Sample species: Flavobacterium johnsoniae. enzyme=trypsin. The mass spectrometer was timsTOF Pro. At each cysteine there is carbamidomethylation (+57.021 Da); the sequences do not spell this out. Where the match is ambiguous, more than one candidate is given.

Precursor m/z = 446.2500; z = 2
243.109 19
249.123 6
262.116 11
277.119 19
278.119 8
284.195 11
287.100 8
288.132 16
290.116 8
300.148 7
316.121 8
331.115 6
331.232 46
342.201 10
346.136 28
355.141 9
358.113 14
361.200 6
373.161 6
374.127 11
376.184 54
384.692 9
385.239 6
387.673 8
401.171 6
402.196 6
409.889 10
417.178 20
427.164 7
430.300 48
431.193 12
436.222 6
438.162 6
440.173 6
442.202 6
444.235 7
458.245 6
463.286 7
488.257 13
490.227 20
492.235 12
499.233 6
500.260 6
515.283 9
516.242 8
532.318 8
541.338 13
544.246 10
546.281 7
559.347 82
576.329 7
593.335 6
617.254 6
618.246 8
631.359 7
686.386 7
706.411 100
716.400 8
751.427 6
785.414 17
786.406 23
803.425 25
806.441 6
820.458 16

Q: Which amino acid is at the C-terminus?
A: It is lysine (K).

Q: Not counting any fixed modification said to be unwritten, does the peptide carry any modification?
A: No, nothing to report.

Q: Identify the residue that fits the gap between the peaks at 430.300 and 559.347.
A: The residue mass of glutamate (E) is 129.043, which matches the gap of 129.047.

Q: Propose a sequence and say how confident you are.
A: ANFEVLAK [0.99]

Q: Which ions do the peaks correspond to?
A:
706.411,y6+
559.347,y5+
376.184,int FEV
430.300,y4+
331.232,y3+
803.425,y7-NH3+
490.227,int NFEV
820.458,y7+
541.338,y5-H2O+
284.195,int VLA
544.246,b5-NH3+
342.201,int EVL

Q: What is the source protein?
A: Uncharacterized lipoprotein YddW, UPF0748 family (SAMN05444388_102369, A0A1M5J3A6), residues 306 to 313; number of other genes with the same peptide: 1.